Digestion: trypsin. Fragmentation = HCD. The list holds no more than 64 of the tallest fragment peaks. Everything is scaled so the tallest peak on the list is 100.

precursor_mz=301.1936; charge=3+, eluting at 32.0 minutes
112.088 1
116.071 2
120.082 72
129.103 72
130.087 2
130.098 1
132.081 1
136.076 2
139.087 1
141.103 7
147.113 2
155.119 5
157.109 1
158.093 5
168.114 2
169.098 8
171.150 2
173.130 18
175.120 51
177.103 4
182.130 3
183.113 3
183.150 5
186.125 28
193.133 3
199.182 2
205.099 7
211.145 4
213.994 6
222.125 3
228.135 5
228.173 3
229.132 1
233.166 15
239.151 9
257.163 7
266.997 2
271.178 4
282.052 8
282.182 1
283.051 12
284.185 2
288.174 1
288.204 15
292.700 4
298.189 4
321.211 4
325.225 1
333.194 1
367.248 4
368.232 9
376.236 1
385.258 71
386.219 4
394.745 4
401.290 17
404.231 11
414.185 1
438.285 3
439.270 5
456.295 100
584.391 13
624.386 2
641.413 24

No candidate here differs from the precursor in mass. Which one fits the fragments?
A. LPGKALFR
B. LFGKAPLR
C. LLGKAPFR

B.

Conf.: secure, 99%
Fragment annotation:
112.088: immonium R-NH3
120.082: immonium F
141.103: int AP-CO
157.109: y1-H2O
158.093: y1-NH3
169.098: int AP
175.120: y1
177.103: int FG-CO
183.150: int PL-CO
186.125: int GK
193.133: y3^2
205.099: int FG
211.145: int PL
233.166: a2
257.163: int GKA
271.178: y2-NH3
282.182: int APL
284.185: y5-NH3^2
288.204: y2
292.700: y5^2
321.211: y6^2
333.194: int FGK
367.248: y3-H2O
368.232: y3-NH3
385.258: y3
394.745: y7^2
404.231: int FGKA
438.285: y4-H2O
439.270: y4-NH3
456.295: y4
584.391: y5
624.386: y6-NH3
641.413: y6